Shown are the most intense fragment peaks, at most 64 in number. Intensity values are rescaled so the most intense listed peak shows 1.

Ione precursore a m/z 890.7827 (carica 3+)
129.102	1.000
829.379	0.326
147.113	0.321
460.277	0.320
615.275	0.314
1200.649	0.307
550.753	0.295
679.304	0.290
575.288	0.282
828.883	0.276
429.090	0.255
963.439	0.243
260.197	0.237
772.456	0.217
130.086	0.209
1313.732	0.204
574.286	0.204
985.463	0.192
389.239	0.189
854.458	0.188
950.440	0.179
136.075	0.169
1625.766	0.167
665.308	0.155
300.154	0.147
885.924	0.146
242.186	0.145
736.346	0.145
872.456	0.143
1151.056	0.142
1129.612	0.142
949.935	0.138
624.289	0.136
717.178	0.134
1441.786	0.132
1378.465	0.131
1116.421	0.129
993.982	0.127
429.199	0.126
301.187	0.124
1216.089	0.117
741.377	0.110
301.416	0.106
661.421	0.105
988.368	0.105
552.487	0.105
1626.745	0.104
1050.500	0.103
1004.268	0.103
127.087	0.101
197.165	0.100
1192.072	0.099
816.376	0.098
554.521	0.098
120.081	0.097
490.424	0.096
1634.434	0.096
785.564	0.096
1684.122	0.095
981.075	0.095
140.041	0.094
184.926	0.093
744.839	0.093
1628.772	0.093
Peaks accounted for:
y1+ +K	147.113
y2+ +L	260.197
y3+ +E	389.239
y4+ +A	460.277
y7+ +AQI	772.456
y10+ +DLQ(deam)	1129.612
y11+ +A	1200.649
y12+ +I	1313.732
y13+ +Q	1441.786
y15++ +HE	854.458
b2+ +KL	242.186
b8+	816.376
b9+ +F	963.439
b10++ +H	550.753
b11++ +E	615.275
b12++ +Q	679.304
b15++ +IAD	828.883
b17++ +LQ(deam)	949.935
b18++ +A	985.463
y1-H2O+	129.102
y1-NH3+	130.086
internal LEG	300.154
internal ADLQ(deam)	429.199
immonium F	120.081
b15++ isotope	829.379
b17++ isotope	950.440
Top hit: KLEGDASDFHEQIADLQ(deam)AQIAELK
Conf.: 99%
Not ruled out: nothing close
Modified residues: deamidation on Q17
Chemical formula: C116H184N30O42
Calculated mass: 2669.3184 Da
Taxon: Homo sapiens
Observed mass: 2669.326 Da

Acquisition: Sample source (organism): Homo sapiens. The peptides result from digestion with trypsin. The fragments were produced by HCD.